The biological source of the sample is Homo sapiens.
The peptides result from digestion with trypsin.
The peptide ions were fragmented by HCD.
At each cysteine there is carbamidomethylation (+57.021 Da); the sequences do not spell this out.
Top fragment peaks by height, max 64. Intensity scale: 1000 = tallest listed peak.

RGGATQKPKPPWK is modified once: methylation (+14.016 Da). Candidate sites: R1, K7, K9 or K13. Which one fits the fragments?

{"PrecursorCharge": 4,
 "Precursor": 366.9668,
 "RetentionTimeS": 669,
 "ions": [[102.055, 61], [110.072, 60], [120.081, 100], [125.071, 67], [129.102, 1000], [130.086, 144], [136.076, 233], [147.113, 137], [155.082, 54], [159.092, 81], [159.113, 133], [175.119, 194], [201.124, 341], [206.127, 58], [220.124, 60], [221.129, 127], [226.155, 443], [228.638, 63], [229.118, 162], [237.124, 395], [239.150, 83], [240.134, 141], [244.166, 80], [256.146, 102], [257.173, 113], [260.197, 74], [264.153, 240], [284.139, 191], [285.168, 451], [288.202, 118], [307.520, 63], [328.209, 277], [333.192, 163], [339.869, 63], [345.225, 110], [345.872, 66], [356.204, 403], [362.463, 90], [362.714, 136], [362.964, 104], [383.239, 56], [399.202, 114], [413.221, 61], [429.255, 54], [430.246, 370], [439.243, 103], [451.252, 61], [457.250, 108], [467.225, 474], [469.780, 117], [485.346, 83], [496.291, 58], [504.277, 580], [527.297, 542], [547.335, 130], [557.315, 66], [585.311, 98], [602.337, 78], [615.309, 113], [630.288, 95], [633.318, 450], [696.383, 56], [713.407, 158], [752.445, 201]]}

The modification is located at R1, i.e. R(me)GGATQKPKPPWK. b3 at 285.168, b4 at 356.204 and b5 at 457.250 can be matched with the modification on R1, but not with it on K7. b3 at 285.168, b4 at 356.204 and y6 at 752.445: consistent with R1, not with K9. The fragment evidence, b3 at 285.168, b4 at 356.204 and y4 at 527.297, agrees with R1 but not with K13.

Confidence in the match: very strong
Peaks accounted for: y1 147.11; y2 333.19; y3 430.25; y4 527.30; y4²⁺ 264.15; y6 752.45; b3 285.17; b4 356.20; b5 457.25; b6 585.31; b7 713.41; b9²⁺ 469.78; b10³⁺ 345.87; y1-H2O 129.10; y1-NH3 130.09; y3-NH3 413.22; y8-NH3²⁺ 496.29; b5-H2O 439.24; b5-H2O²⁺ 220.12; b7-NH3 696.38; a3 257.17; a4 328.21; a5 429.26; a6 557.32; precursor-H2O⁴⁺ 362.46; imm(W) 159.09; precursor-H2O⁴⁺+i 362.71; precursor-H2O⁴⁺+2i 362.96